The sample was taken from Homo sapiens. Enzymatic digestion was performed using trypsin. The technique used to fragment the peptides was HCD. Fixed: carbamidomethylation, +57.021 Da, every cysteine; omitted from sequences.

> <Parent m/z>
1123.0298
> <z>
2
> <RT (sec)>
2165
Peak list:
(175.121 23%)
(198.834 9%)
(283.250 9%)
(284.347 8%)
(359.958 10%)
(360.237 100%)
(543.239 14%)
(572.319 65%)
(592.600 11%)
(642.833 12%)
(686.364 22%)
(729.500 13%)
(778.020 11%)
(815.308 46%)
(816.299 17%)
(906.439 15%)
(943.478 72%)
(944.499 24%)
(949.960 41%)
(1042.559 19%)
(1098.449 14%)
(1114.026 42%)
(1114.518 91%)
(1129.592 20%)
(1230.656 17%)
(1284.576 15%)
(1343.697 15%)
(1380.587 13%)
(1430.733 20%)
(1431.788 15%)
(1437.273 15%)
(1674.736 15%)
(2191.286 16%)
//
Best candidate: MSQSHEDSLTSVAWNPDGKR (99%)
Mods: none; Calculated monoisotopic mass: 2244.0229 Da; Error: +9.8 ppm; Intensity explained: 75%; Protein: WD repeat-containing protein 26 (WDR26, Q9H7D7); Position in protein: 441-460; Observed mass: 2244.045 Da; Order not fixed by the main ion series: M1-Q3, H5-D7, A13-W14, P16-D17, G18-K19
Fragment annotation: 175.12 y1; 360.24 y3; 572.32 y5; 686.36 y6; 943.48 y8; 1042.56 y9; 1129.59 y10; 1230.66 y11; 1343.70 y12; 1430.73 y13; 906.44 y16++; 949.96 y17++; 815.31 b7; 1098.45 b10-H2O; 1284.58 b12-H2O; 1114.03 precursor-H2O++; 1114.52 precursor-NH3++